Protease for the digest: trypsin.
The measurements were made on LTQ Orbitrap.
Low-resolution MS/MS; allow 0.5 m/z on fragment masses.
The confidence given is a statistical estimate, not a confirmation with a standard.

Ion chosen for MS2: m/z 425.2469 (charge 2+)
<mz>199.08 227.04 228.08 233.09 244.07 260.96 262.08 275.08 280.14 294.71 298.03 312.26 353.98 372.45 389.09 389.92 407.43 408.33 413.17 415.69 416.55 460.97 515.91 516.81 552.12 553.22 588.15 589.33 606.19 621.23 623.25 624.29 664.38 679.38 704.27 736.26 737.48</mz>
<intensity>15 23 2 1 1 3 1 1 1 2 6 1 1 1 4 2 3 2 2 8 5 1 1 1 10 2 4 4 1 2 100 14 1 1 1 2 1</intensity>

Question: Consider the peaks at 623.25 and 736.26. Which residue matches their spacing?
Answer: The spacing of 113.01 matches leucine or isoleucine (L/I), whose residue mass is 113.08.

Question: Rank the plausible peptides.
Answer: LLAYQNK
Probability correct: 0.98

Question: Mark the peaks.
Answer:
- y2, 260.96
- y3, 389.09
- y4, 552.12
- y5, 623.25
- y6, 736.26
- b2, 227.04
- b3, 298.03
- b5, 589.33
- a2, 199.08
- y4 isotope, 553.22
- y5 isotope, 624.29

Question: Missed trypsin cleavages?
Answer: No, none.

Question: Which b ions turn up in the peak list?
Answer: b2, b3 and b5.